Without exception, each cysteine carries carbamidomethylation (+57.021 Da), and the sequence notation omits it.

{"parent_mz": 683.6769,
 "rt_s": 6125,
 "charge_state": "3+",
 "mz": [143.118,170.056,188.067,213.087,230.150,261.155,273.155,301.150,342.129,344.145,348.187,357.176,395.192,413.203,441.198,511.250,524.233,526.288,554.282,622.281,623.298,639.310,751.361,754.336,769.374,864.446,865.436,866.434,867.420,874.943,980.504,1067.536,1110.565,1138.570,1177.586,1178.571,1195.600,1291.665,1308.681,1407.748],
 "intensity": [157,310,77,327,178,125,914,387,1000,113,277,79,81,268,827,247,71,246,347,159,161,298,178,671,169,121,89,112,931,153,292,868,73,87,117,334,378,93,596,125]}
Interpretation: [Carbamyl]-SGIPDEVLQSILDQYSNK - 99%
Modified residues: carbamylation on the N-terminus; Chemical formula: C88H141N23O33; Calculated monoisotopic mass: 2048.0062 Da; Error: +1.3 ppm; Intensity explained: 83%; Measured neutral mass: 2048.009 Da
Assignments: 261.155: y2+, 348.187: y3+, 511.250: y4+, 639.310: y5+, 754.336: y6+, 867.420: y7+, 980.504: y8+, 1067.536: y9+, 1195.600: y10+, 1308.681: y11+, 1407.748: y12+, 874.943: y15++, 188.067: b2+, 301.150: b3+, 622.281: y5-NH3+, 1177.586: y10-H2O+, 1178.571: y10-NH3+, 170.056: b2-H2O+, 273.155: a3+, 213.087: PD internal, 342.129: PDE internal, 344.145: DEV internal, 357.176: LDQ internal, 441.198: PDEV internal, 554.282: PDEVL internal

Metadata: Sample from Homo sapiens. Recorded for this sample: strain: U2OS; extract: His10-SUMO-2 conjugate purification (denaturing). Digestion was done with trypsin. Fragmentation used: HCD.